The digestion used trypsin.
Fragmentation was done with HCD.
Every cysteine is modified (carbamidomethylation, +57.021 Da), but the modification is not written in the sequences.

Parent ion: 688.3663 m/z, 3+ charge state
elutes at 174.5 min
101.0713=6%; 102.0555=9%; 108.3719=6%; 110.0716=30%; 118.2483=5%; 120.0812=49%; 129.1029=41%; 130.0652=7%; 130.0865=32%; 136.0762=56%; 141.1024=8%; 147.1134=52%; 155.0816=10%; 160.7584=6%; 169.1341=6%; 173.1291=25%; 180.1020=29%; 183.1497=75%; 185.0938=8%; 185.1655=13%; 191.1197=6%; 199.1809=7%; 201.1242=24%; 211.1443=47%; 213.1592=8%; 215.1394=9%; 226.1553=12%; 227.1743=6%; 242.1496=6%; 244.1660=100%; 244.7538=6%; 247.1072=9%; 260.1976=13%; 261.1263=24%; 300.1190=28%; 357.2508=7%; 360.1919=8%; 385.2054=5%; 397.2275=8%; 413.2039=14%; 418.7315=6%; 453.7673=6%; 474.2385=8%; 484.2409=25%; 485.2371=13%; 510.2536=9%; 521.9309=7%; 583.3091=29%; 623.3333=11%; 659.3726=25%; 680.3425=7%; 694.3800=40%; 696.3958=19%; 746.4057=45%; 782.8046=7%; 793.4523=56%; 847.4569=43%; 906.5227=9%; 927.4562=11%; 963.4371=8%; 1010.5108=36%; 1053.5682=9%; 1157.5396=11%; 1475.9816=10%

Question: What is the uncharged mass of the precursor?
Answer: The value is 2062.077 Da, the product of (m/z − 1.00728) and 3.

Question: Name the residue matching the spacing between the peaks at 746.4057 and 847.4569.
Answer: A residue mass of 101.0477, that of threonine (T), matches the observed gap of 101.0512.

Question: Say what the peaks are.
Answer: 147.11 y1 | 244.17 y2 | 357.25 y3 | 659.37 y7 | 746.41 y8 | 847.46 y9 | 1010.51 y10 | 1157.54 y11 | 211.14 b2 | 510.25 b5 | 623.33 b6 | 694.38 b7 | 793.45 b8 | 906.52 b9 | 1053.57 b10 | 129.10 y1-H2O | 130.09 y1-NH3 | 226.16 y2-H2O | 183.15 a2 | 185.09 PS internal | 185.17 VI-CO internal | 213.16 VI internal | 261.13 IM[Oxidation] internal | 300.12 PSD internal | 413.20 LPSD internal | 484.24 PSDIA internal | 583.31 PSDIAV internal | 136.08 Imm-Y

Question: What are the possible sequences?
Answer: PLPSDIAVIM[Oxidation]YTSGSTGLPK, probability 0.99

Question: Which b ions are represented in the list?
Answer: b2, b5, b6, b7, b8, b9 and b10.

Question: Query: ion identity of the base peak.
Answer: m/z 244.1660 is labelled y2, which refers to the last 2 residues (PK), charge 1+.

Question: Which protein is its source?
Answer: Fatty acid CoA ligase Acsl3 (ACSL3, O95573), residues 276 to 295.